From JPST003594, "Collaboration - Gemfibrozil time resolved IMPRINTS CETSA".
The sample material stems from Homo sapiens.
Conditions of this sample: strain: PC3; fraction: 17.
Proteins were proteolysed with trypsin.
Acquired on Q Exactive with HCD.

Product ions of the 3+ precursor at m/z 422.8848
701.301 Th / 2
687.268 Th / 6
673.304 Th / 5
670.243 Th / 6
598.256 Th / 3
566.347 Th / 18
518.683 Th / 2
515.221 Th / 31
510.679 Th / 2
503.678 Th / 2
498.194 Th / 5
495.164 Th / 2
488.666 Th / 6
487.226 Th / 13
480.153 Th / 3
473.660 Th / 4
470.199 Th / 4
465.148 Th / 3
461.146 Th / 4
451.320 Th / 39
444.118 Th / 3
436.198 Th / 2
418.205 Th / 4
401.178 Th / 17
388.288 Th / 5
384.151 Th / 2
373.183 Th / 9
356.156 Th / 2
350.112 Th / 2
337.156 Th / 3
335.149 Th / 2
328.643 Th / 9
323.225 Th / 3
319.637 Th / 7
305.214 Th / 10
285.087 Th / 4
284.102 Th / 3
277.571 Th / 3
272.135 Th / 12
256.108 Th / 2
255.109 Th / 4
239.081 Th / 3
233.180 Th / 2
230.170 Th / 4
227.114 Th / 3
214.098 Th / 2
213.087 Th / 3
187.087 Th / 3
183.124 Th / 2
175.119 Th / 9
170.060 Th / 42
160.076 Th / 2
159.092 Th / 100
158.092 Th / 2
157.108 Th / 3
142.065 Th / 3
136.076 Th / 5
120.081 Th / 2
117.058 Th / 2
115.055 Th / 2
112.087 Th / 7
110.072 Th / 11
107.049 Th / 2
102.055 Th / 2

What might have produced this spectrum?
RDENWDK[TMTpro]
Estimated confidence: high

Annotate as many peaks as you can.
102.06 is Imm-E; 112.09 is Imm-R-NH3; 159.09 is Imm-W; 255.11 is b2-NH3; 272.14 is b2; 305.21 is intact tag; 373.18 is a3; 384.15 is b3-NH3; 401.18 is b3; 451.32 is y1; 487.23 is a4; 498.19 is b4-NH3; 515.22 is b4; 566.35 is y2; 673.30 is a5; 701.30 is b5

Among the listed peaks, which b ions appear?
b2, b3, b4 and b5.

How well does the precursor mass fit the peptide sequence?
The calculated m/z equals 422.8848; accordingly, the error equals +0.1 ppm.

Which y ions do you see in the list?
y1 and y2.

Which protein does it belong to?
Synapse-associated protein 1 (SYAP1, Q96A49), residues 336 to 342.